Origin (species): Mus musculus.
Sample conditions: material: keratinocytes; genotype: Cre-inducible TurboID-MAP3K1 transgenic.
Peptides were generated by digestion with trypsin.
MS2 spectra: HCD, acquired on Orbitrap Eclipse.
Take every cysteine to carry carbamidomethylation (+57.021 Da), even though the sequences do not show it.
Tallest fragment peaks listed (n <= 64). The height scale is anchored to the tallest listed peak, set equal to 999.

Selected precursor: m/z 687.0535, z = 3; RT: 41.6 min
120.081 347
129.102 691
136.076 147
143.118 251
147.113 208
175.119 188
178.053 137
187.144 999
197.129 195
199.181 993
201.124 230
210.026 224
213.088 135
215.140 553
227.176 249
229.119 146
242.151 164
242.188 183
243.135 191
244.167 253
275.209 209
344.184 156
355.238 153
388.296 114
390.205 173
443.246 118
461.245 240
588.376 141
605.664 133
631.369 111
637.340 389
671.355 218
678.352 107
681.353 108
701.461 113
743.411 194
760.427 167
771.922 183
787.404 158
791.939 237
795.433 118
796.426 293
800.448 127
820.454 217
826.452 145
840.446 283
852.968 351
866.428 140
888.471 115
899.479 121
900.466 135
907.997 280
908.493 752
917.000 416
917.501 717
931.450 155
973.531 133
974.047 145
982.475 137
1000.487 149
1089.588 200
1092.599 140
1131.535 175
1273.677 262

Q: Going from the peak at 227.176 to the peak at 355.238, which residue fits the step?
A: The residue matching the gap of 128.062 is glutamine (Q), residue mass 128.059.

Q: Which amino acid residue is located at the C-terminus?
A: K = lysine.

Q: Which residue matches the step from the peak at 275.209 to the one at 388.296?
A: The gap comes to 113.087. The residue that fits is leucine or isoleucine (L/I), residue mass 113.084.

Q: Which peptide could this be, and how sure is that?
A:
#1 LIQLNQEKDFEIAELKK, probability 0.99

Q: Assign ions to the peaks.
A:
m/z 120.081: F immonium
m/z 129.102: y1-18
m/z 147.113: y1
m/z 199.181: a2
m/z 227.176: b2
m/z 275.209: y2
m/z 355.238: b3
m/z 388.296: y3
m/z 390.205: int FEI
m/z 461.245: int FEIA
m/z 588.376: y5
m/z 701.461: y6
m/z 771.922: b13^2
m/z 796.426: y13^2
m/z 852.968: y14^2
m/z 907.997: y15-18^2
m/z 908.493: y15-17^2
m/z 917.000: y15^2
m/z 917.501: y15^2 iso1
m/z 973.531: y16^2
m/z 1092.599: y9

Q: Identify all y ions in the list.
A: y1, y2, y3, y5, y6, y9, y13, y14, y15 and y16.

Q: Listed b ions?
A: b2, b3 and b13.